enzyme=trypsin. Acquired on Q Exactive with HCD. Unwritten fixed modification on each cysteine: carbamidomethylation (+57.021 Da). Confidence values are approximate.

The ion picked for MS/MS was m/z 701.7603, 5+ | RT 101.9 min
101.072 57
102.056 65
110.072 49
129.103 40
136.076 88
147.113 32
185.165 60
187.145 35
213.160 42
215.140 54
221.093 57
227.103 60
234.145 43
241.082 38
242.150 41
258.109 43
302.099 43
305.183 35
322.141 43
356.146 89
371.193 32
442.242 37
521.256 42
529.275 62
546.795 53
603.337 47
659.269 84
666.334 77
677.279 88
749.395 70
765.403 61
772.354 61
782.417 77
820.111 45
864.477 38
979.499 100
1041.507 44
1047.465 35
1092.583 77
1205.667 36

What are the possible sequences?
{"YGTPEELQELVDTAHSM(+15.99)GIIVLLDVVHSHASK": "high, 99%"}

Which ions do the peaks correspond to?
immonium Q: 101.072
immonium E: 102.056
immonium H: 110.072
y1-H2O: 129.103
immonium Y: 136.076
y1: 147.113
int LV-CO: 185.165
int LV: 213.160
b2: 221.093
int PE: 227.103
y2: 234.145
int LQ: 242.150
int QE: 258.109
y3: 305.183
b3: 322.141
int PEE: 356.146
int ELQ: 371.193
y4: 442.242
y5: 529.275
y10²⁺: 546.795
y11²⁺: 603.337
b6-H2O: 659.269
y6: 666.334
b6: 677.279
y21³⁺: 749.395
y7: 765.403
b7-H2O: 772.354
y22³⁺: 782.417
y23³⁺: 820.111
y8: 864.477
y9: 979.499
b9: 1047.465
y10: 1092.583
y11: 1205.667

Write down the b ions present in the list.
b2, b3, b6 and b9.

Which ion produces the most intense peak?
The m/z 979.499 peak is y9, meaning the last 9 residues (DVVHSHASK), charge 1+.

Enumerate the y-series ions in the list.
y1, y2, y3, y4, y5, y6, y7, y8, y9, y10, y11, y21, y22 and y23.